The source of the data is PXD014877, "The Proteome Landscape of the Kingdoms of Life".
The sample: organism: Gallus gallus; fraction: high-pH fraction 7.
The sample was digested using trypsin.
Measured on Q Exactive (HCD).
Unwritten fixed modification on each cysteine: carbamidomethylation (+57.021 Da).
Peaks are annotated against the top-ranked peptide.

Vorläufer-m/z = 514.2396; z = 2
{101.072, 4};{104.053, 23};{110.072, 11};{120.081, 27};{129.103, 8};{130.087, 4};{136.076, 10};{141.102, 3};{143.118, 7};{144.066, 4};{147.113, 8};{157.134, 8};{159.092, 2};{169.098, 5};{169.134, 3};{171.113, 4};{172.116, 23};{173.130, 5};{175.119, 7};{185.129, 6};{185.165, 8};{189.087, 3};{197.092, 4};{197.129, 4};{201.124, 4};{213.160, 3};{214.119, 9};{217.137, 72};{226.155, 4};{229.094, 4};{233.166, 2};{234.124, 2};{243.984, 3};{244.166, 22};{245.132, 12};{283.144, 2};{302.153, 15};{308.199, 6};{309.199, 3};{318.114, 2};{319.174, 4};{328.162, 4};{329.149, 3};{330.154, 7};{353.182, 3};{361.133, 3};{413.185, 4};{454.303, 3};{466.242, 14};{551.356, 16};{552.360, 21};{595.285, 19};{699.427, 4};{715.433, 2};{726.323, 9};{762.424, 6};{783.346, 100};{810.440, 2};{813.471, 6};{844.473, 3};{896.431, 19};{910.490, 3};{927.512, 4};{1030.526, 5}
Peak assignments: 175.119 is y1 +R; 319.174 is y3 +SG; 466.242 is y4 +F; 595.285 is y5 +E; 726.323 is y6 +M; 783.346 is y7 +G; 896.431 is y8 +L; 245.132 is b2 +ML; 302.153 is b3 +G; 217.137 is a2; 143.118 is int(LG-CO); 171.113 is int(LG); 318.114 is int(GME); 104.053 is immonium M; 120.081 is immonium F
Likeliest peptide: MLGMEFSGR 99%
Formula: C43H70N12O13S2; Calculated mass: 1026.4627 Da; Precursor error: +1.9 ppm; Explained intensity: 54%; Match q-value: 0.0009; Neutral mass: 1026.465 Da